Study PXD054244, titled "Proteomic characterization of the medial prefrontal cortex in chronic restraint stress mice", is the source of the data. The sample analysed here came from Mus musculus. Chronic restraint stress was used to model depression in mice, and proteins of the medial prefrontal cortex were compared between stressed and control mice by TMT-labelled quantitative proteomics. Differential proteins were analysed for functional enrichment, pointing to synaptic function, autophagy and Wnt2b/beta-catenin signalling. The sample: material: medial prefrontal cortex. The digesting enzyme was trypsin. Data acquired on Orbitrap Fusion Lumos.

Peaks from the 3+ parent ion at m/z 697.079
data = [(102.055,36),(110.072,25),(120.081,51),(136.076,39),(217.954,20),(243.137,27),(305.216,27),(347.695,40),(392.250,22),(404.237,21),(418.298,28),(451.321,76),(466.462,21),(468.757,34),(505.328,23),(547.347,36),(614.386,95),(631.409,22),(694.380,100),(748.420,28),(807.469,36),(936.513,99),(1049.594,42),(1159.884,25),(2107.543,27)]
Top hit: [+304.2071]-LEM[+15.9949]LEIIEAIYK[+304.2071]
Match confidence: 99%
Modified residues: a TMTpro tag on the N-terminus, oxidation on M3 and a TMTpro tag on K12
Formula: C84[13C]14H163N15[15N]4O27S
Calculated monoisotopic mass: 2088.2038 Da
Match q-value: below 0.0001
Protein match: Hippocalcin-like protein 4 (Hpcal4, Q8BGZ1)
Organism: Mus musculus
Measured neutral mass: 2088.215 Da
Order not fixed by the main ion series: I7-I10
Annotation:
mz,ion
694.380,b3
936.513,b5
614.386,y2
451.321,y1
1049.594,b6
136.076,Y immonium
102.055,E immonium
547.347,b2
807.469,b4
418.298,b1
305.216,intact tag
243.137,internal LE